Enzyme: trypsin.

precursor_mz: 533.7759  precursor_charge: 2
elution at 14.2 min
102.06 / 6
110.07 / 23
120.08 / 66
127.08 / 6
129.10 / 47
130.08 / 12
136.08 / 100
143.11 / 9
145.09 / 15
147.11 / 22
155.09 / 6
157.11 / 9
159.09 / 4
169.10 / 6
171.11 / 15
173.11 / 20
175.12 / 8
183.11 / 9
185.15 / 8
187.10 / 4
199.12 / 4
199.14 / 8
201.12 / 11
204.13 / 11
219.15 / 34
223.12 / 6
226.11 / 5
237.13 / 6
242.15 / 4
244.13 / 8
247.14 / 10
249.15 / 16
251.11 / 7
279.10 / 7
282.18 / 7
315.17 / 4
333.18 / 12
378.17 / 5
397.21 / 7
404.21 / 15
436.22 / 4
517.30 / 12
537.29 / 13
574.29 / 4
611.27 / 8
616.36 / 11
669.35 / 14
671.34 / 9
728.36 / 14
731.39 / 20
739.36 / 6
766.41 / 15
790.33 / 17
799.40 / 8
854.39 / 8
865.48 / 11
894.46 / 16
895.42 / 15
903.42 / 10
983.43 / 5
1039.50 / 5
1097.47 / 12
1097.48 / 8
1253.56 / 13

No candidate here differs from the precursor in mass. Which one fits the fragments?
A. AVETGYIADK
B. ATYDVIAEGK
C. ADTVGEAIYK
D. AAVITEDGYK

Choice B, ATYDVIAEGK. In terms of matched b and y ions, the counts are 2 for A, 7 for B, 0 for C and 2 for D.

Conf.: 99%
Peak annotations:
y2: 204.13
y3: 333.18
y4: 404.21
y5: 517.30
y6: 616.36
y7: 731.39
y8: 894.46
y3-H2O: 315.17
a2: 145.09
internal YDV: 378.17
imm. E: 102.06
imm. Y: 136.08